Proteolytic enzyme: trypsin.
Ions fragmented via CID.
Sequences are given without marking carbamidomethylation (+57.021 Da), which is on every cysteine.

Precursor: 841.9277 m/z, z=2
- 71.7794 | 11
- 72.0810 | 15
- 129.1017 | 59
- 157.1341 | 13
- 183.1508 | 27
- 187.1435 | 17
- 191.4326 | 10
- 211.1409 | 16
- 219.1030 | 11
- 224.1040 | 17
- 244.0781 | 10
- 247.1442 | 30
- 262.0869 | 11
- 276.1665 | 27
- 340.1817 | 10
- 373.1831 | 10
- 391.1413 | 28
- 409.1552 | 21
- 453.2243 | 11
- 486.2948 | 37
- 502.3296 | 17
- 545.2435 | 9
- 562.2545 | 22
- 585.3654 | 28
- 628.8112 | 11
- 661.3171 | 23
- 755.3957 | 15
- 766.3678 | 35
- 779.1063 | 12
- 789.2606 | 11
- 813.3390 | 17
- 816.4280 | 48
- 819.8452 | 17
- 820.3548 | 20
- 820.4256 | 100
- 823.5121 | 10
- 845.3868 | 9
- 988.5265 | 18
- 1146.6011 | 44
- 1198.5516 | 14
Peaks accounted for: y1-H2O at 129.1017, y10 at 1146.6011, y4 at 486.2948, b3-H2O at 391.1413, y5 at 585.3654, int(PVYSD) at 562.2545, b3 at 409.1552, immonium V at 72.0810, b2 at 262.0869, b2-H2O at 244.0781
Candidate peptides:
  [+43.0058]-MSFKPVYSDVPIEK (unlikely)
Observed mass: 1681.841 Da